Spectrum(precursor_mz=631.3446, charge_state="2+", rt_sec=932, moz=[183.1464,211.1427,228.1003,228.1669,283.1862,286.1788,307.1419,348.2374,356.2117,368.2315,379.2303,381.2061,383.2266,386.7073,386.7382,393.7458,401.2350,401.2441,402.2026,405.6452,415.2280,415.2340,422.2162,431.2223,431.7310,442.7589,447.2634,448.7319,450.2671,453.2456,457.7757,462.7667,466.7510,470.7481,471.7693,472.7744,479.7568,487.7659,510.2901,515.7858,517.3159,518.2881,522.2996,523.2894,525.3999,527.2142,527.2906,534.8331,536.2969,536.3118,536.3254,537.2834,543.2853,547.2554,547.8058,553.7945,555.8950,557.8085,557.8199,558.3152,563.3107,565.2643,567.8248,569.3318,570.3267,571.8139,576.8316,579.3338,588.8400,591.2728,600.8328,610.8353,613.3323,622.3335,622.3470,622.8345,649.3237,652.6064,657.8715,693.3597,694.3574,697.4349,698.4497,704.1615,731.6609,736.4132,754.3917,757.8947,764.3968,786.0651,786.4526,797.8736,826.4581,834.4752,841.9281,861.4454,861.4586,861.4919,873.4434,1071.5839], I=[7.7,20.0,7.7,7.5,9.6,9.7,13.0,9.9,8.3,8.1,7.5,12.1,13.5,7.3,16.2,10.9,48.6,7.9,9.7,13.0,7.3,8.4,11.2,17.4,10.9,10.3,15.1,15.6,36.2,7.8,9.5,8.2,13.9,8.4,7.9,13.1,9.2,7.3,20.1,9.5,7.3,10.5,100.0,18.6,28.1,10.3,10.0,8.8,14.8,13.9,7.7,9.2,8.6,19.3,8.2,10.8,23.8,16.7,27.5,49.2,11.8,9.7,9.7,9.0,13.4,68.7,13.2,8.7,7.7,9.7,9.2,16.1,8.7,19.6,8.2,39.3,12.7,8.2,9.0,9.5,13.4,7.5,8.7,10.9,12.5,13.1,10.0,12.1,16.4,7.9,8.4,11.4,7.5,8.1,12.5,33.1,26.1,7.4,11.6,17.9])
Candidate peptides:
1) (+42.01)-SGSKYKPAPLAT | confident, 99%
Calculated monoisotopic mass: 1260.6714 Da; Cleavages seen: 7 of 11; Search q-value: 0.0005; From protein: NADH dehydrogenase [ubiquinone] 1 beta subcomplex subunit 4 (Ndufb4, Q9CQC7); Protein positions: 2-13; Observed mass: 1260.675 Da
Fragment ions: 286.1788 y3-H2O; 383.2266 y4-H2O; 386.7073 b7-H2O^2+; 401.2350 y4; 402.2026 b4; 422.2162 b8-H2O^2+; 431.2223 b8^2+; 470.7481 b9-H2O^2+; 479.7568 b9^2+; 517.3159 internal-KYKP; 527.2906 b10-H2O^2+; 536.2969 b10^2+; 547.2554 b5-H2O; 557.8199 y11-H2O^2+; 558.3152 y11-NH3^2+; 563.3107 b11-NH3^2+; 565.2643 b5; 569.3318 y6; 571.8139 b11^2+; 622.3335 prec-H2O^2+; 622.8345 prec-NH3^2+; 693.3597 b6; 697.4349 y7; 861.4454 b8; 1071.5839 b10

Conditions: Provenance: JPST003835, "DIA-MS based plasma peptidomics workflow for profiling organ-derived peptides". The material is from Mus musculus. Sample conditions: material: kidney; extract: endogenous peptide extract. The peptides went into the measurement without being digested by a protease. Acquisition was done on timsTOF HT.